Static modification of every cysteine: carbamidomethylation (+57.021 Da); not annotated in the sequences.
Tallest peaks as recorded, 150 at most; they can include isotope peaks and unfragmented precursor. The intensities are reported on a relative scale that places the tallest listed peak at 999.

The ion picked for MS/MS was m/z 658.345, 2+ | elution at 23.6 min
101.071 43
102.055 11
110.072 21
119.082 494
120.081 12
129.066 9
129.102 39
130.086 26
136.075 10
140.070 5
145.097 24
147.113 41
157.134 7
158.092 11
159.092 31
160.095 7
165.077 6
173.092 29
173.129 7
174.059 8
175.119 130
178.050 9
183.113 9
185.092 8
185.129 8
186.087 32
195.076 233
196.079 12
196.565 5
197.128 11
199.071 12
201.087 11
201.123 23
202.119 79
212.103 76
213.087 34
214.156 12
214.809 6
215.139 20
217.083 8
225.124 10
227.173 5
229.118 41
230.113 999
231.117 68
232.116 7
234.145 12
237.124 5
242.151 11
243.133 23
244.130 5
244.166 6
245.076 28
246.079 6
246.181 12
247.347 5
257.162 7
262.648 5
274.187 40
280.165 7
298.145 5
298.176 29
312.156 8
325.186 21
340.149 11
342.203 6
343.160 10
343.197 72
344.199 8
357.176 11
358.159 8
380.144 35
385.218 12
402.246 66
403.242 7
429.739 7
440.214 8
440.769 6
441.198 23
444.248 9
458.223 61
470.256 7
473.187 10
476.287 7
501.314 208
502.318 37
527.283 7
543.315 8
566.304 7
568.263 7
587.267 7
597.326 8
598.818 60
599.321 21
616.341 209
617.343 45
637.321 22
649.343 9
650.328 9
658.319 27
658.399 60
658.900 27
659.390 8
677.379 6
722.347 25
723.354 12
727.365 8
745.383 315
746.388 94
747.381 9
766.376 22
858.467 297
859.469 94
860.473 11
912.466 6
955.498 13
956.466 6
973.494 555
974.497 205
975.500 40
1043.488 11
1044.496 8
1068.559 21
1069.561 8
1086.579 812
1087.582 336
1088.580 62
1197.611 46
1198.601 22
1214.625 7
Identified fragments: 175.119 -> y1 +R; 274.187 -> y2 +V; 402.246 -> y3 +Q; 501.314 -> y4 +V; 616.341 -> y5 +D; 745.383 -> y6 +E; 858.467 -> y7 +L; 429.739 -> y7^2; 973.494 -> y8 +D; 1086.579 -> y9 +L; 230.113 -> b2 +TQ; 343.197 -> b3 +L; 458.223 -> b4 +D; 158.092 -> y1-NH3; 257.162 -> y2-NH3; 385.218 -> y3-NH3; 956.466 -> y8-NH3; 1068.559 -> y9-H2O; 1197.611 -> y10-NH3; 598.818 -> y10-H2O^2; 212.103 -> b2-H2O; 213.087 -> b2-NH3; 325.186 -> b3-H2O; 440.214 -> b4-H2O; 441.198 -> b4-NH3; 202.119 -> a2; 649.343 -> precursor-H2O^2; 201.123 -> internal-LD-CO; 214.156 -> internal-QL-CO; 215.139 -> internal-LE-CO; 217.083 -> internal-ED-CO; 225.124 -> internal-LE-H2O; 229.118 -> internal-LD; 242.151 -> internal-QL; 243.133 -> internal-LE; 245.076 -> internal-ED; 340.149 -> internal-DLE-H2O; 342.203 -> internal-LDL; 343.160 -> internal-DVQ; 357.176 -> internal-QLD; 358.159 -> internal-DLE; 473.187 -> internal-DLED; 101.071 -> Q immonium; 102.055 -> E immonium; 231.117 -> b2 isotope; 246.079 -> internal-ED isotope; 344.199 -> b3 isotope; 502.318 -> y4 isotope; 599.321 -> y10-H2O^2 isotope; 617.343 -> y5 isotope; 746.388 -> y6 isotope; 859.469 -> y7 isotope; 860.473 -> y7 2nd isotope; 974.497 -> y8 isotope; 975.500 -> y8 2nd isotope; 1069.561 -> y9-H2O isotope; 1087.582 -> y9 isotope; 1088.580 -> y9 2nd isotope
Peptide: TQLDLEDVQVR
Reliability: very high, 99%
Modified residues: none | Explained intensity: 77% | Bond coverage: 9 of 10 | Organism: Homo sapiens | Measured neutral mass: 1314.675 Da | Order taken from the database: T1-Q2

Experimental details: The sample derives from Homo sapiens. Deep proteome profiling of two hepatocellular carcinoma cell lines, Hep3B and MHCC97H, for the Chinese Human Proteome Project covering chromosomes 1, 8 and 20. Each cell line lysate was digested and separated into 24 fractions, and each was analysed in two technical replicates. Sample conditions: run type: fraction series; strain: Hep3B; material: cells; health: hepatocellular carcinoma; method: Q Exactive, data-dependent LC-MS/MS; fraction: fraction 22. The spectra were recorded with HCD fragmentation.